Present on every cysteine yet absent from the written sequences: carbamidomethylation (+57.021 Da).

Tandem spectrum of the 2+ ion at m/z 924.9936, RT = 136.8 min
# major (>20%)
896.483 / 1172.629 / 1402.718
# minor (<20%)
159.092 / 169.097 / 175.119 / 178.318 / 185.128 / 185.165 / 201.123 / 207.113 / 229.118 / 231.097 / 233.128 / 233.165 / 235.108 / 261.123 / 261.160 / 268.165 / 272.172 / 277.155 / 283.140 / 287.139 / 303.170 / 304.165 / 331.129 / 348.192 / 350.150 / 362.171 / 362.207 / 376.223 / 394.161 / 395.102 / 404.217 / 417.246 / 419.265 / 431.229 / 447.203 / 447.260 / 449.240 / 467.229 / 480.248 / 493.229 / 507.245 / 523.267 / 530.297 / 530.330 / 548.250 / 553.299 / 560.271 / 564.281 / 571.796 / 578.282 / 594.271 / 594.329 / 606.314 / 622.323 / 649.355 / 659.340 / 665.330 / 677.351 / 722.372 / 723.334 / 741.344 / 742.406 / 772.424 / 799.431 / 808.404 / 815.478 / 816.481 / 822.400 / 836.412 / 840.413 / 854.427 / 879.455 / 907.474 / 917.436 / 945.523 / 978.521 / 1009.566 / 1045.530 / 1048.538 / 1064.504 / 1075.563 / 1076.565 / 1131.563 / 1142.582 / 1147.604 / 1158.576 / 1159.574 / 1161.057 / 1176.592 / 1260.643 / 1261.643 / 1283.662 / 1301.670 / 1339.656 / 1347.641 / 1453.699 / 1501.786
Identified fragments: y1 +R at 175.119, y2 +E at 304.165, y3 +I at 417.246, y4 +I at 530.330, y6 +PD at 742.406, y7 +G at 799.431, y8 +P at 896.483, y9 +L at 1009.566, y10 +Y at 1172.629, y11 +E at 1301.670, y12 +T at 1402.718, y13 +V at 1501.786, b2 +AY at 235.108, b3 +L at 348.192, b4 +V at 447.260, b6 +TE at 677.351, b7 +Y at 840.413, y8-NH3 at 879.455, y11-H2O at 1283.662, b5-H2O at 530.297, b6-H2O at 659.340, b7-H2O at 822.400, a2 at 207.113, a4 at 419.265, a6 at 649.355, int VT at 201.123, int DI at 229.118, int TE at 231.097, int LPG at 268.165, int YL at 277.155, int YLV at 376.223, int TEY at 394.161, int YLPG at 431.229, int PGPDI at 480.248, int VTEY at 493.229, int TEYL at 507.245
Putative peptide: AYLVTEYLPGPDIIER, 0.99
PTMs: none; Mass error: +3.1 ppm; Matched intensity: 63%; Bonds covered: 13 of 15; Observed mass: 1847.973 Da; Residues the ladder does not order: A1-Y2, P11-D12

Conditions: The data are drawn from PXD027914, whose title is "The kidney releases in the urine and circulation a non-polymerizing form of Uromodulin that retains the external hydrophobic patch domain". Digest: trypsin. Which fragmentation method? HCD.